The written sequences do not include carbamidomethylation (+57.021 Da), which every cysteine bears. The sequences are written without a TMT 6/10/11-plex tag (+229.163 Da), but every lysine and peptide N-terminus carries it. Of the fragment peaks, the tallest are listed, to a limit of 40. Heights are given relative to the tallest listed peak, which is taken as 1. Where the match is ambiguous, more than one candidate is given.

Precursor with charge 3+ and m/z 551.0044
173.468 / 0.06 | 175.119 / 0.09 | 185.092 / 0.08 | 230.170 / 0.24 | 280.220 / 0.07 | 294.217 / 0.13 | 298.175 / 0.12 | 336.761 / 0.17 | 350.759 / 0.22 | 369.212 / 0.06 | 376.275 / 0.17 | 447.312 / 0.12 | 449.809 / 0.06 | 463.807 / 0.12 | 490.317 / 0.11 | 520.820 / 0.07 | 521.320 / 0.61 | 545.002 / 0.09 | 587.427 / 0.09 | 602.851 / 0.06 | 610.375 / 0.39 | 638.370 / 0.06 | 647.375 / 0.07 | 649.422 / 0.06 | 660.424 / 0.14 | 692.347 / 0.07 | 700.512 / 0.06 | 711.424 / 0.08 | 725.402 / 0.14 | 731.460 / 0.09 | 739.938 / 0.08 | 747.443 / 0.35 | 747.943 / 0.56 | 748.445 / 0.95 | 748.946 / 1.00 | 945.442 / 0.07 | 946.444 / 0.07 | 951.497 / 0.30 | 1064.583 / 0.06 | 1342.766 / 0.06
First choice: KLPEDYAK (confident)
Modifications: only the fixed ones
Calculated monoisotopic mass: 1649.9961 Da
Matched intensity: 39%
Bond coverage: 6 of 7
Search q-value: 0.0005
Protein's organism: Chaetomium thermophilum
Precursor neutral mass: 1649.991 Da
Annotated peaks: 376.275: y1 | 447.312: y2 | 610.375: y3 | 725.402: y4 | 951.497: y6 | 1064.583: y7 | 587.427: b1 | 294.217: b1(2+) | 700.512: b2 | 350.759: b2(2+) | 463.807: b4(2+) | 521.320: b5(2+) | 602.851: b6(2+) | 638.370: b7(2+) | 545.002: prec-H2O(3+) | 230.170: tag ion

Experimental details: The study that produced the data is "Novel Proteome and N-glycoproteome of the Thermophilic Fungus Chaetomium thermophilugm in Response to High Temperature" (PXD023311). Species: Thermochaetoides thermophila. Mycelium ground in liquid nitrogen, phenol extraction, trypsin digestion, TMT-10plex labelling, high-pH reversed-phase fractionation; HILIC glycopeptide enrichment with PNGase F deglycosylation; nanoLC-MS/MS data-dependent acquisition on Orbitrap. Conditions of this sample: strain: CGMCC 3.17990; material: mycelium; medium: CCM medium; time: 3 days growth; temperature: 30, 50 and 55 °C mixed in one TMT set; fraction: 5. Digested with trypsin. These are HCD spectra acquired on Q Exactive Plus.